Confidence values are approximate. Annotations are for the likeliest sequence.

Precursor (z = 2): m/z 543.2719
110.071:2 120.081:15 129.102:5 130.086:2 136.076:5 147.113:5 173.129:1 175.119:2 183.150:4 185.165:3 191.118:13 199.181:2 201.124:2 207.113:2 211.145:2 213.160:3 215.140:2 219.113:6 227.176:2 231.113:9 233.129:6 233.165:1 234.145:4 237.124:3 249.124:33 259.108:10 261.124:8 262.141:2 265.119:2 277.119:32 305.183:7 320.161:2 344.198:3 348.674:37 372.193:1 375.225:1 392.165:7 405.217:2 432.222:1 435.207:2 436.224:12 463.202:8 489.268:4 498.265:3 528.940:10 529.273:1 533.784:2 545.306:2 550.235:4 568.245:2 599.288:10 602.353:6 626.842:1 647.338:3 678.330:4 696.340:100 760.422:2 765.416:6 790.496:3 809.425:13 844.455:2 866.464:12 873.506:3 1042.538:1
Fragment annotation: 147.113 y(1) +K, 234.145 y(2) +S, 305.183 y(3) +A, 436.224 y(4) +M, 599.288 y(5) +Y, 696.340 y(6) +P, 348.674 y(6)++, 809.425 y(7) +I, 405.217 y(7)++, 277.119 b(2) +EF, 129.102 y(1)-H2O, 130.086 y(1)-NH3, 678.330 y(6)-H2O, 259.108 b(2)-H2O, 372.193 b(3)-H2O, 249.124 a(2), 183.150 internal IP-CO, 211.145 internal IP, 233.129 internal PY-CO, 261.124 internal PY, 392.165 internal PYM, 463.202 internal PYMA, 550.235 internal PYMAS, 120.081 immonium F, 136.076 immonium Y
Possible peptides:
  EFIPYMASK (0.99)
Elemental formula: C51H76N10O14S; Calculated monoisotopic mass: 1084.5263 Da; Explained intensity: 72%; Observed mass: 1084.529 Da; Stretches of unproven order: E1-F2
Another precursor seems to contribute: AFTYINLDK (2+, m/z 542.79): 219.113 b(2), 262.141 y(2), 320.161 b(3), 375.225 y(3), 489.268 y(4), 602.353 y(5), 765.416 y(6), 866.464 y(7)

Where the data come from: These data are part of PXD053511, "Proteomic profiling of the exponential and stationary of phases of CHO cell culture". Organism(s): Cricetulus griseus. A non-antibody-producing CHO-K1GS cell line was grown in shake flasks to compare the proteome of exponential and stationary growth phases. Cells were harvested at 96 h (exponential, n = 4 flasks) and at 168 h (stationary, n = 4 flasks) after seeding. Sample details: strain: CHO-K1GS (non-antibody producing); material: cell pellet; medium: CD FortiCHO with 4 mM L-glutamine; treatment: cycloheximide before harvest; dose: 100 µg/ml for 5 min; time: 96 h (exponential phase). Cleaved with trypsin. The instrument was Orbitrap Eclipse, and the fragmentation method was HCD.